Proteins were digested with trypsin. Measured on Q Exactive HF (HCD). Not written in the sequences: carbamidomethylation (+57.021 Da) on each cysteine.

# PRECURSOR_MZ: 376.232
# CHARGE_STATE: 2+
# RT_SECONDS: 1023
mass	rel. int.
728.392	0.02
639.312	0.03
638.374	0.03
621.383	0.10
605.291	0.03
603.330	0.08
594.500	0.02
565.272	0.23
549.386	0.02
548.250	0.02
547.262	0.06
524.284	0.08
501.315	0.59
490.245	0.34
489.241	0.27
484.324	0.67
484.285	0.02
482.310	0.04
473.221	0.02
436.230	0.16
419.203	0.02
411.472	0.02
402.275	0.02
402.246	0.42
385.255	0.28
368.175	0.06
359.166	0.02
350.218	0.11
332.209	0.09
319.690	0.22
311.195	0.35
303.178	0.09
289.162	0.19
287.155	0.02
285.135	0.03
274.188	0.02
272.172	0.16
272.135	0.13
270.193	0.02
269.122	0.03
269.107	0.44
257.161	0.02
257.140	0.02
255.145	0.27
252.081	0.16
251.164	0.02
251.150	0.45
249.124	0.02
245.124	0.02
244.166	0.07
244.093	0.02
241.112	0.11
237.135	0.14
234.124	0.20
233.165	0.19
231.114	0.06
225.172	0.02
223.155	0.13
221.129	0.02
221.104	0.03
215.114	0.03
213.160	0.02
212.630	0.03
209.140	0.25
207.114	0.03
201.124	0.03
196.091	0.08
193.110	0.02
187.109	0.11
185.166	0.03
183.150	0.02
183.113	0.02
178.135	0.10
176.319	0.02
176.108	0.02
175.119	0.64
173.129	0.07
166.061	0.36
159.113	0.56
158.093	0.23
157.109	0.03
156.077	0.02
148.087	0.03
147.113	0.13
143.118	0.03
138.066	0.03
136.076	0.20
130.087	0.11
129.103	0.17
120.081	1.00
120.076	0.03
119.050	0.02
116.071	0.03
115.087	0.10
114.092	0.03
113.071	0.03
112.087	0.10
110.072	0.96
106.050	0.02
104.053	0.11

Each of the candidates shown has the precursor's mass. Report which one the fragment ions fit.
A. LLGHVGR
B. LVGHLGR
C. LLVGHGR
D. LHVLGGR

D: LHVLGGR. A count of matched b and y ions gives 3 for A, 4 for B, 3 for C and 9 for D.

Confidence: 95%
Fragment annotation:
imm H: 110.072
imm R-NH3: 112.087
y1-H2O+: 157.109
y1-NH3+: 158.093
y1+: 175.119
y2-NH3+: 215.114
a2+: 223.155
b2+: 251.150
y5++: 251.164
y3-NH3+: 272.135
y3+: 289.162
y6++: 319.690
b3-H2O+: 332.209
b3+: 350.218
y4+: 402.246
y5-NH3+: 484.285
y5+: 501.315
y6+: 638.374